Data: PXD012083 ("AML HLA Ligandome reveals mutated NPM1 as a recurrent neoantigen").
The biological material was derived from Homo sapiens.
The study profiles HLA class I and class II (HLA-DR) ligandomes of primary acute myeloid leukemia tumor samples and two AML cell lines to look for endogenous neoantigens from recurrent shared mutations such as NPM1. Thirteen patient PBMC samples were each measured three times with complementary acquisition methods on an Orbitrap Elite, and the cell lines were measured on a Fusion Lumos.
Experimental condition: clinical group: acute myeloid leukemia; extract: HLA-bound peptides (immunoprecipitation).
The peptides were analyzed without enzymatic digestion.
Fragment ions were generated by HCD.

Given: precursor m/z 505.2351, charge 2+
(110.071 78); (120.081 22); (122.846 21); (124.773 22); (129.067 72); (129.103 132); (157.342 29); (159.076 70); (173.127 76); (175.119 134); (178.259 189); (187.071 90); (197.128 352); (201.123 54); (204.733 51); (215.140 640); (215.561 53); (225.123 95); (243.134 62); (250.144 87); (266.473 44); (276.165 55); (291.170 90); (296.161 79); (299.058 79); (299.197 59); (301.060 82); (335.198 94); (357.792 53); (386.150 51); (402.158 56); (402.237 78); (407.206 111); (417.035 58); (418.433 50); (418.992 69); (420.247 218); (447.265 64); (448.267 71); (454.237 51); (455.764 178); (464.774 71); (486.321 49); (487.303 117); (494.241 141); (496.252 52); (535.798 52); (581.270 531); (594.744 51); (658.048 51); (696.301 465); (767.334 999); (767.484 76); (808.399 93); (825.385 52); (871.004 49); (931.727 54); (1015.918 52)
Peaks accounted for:
- 175.12: y1
- 276.17: y2
- 407.21: y3
- 494.24: y4
- 581.27: y5
- 696.30: y6
- 767.33: y7
- 243.13: b2
- 225.12: b2-H2O
- 296.16: b3-H2O
- 215.14: a2
- 159.08: internal-AD-CO
- 187.07: internal-AD
Assignment: EIADSSMTR (high, 99%)
Elemental formula: C39H68N12O17S | Calculated monoisotopic mass: 1008.4546 Da | Mass error: +1.0 ppm | Explained intensity: 50% | Backbone bonds with an ion: 7 of 8 | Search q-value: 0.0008 | From protein: Protein SON (SON, P18583) | Residues: 349-357 | Neutral mass: 1008.456 Da | Stretches of unproven order: E1-I2